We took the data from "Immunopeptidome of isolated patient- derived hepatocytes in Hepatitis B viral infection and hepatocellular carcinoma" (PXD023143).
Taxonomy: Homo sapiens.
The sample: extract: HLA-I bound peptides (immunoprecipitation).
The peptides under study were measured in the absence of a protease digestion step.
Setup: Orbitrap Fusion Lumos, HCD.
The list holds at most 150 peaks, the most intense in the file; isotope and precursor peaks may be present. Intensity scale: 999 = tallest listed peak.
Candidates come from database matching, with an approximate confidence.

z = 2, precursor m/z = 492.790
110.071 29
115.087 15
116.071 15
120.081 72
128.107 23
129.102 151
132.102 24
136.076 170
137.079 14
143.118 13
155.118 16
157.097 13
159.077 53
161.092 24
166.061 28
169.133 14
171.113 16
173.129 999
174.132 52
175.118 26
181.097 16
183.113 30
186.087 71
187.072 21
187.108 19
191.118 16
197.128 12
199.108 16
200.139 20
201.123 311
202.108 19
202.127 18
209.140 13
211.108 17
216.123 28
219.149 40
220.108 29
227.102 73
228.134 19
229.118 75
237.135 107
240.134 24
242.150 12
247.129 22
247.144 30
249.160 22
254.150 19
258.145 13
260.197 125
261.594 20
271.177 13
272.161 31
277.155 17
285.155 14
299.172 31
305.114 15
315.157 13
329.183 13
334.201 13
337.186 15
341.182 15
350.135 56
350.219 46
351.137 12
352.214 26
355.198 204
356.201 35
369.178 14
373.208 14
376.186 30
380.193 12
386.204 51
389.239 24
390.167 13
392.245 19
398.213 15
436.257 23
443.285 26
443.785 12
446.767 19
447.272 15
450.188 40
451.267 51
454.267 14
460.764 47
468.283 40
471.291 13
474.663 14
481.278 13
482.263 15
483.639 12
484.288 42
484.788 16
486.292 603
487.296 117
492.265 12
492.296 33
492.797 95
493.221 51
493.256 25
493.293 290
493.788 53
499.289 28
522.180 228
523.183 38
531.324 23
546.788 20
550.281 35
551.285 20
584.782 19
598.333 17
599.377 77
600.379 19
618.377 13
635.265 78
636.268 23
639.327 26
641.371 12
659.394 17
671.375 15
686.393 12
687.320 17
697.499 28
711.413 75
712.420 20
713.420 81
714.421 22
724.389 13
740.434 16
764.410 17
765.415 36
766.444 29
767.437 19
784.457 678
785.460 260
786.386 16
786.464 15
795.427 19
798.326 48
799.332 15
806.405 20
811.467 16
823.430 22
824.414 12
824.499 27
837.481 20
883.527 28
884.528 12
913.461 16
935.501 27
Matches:
1) TVANIPEKI | 99%
Mods: none; Chemical formula: C44H77N11O14; Backbone bonds with an ion: 8 of 8; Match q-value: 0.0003; Precursor neutral mass: 983.565 Da
Peak annotations: y1 at 132.102, VA-CO internal at 143.118, VA internal at 171.113, a2 at 173.129, a2 M+1 at 174.132, b2-H2O at 183.113, AN internal at 186.087, PE-CO internal at 199.108, NI-CO internal at 200.139, b2 at 201.123, b2 M+1 at 202.127, PE internal at 227.102, NI internal at 228.134, EK-H2O internal at 240.134, b3-H2O at 254.150, EK internal at 258.145, y2 at 260.197, b3 at 272.161, VAN internal at 285.155, ANI internal at 299.172, PEK-H2O internal at 337.186, PEK internal at 355.198, PEK internal M+1 at 356.201, b4-NH3 at 369.178, b4 at 386.204, y3 at 389.239, y4-H2O at 468.283, a5 at 471.291, b5-H2O at 481.278, b5-NH3 at 482.263, y4 at 486.292, y4 M+1 at 487.296, b5 at 499.289, y5 at 599.377, y5 M+1 at 600.379, y6 at 713.420, y6 M+1 at 714.421, y7-H2O at 766.444, y7-NH3 at 767.437, y7 at 784.457, y7 M+1 at 785.460, y7 M+2 at 786.464, y8 at 883.527, y8 M+1 at 884.528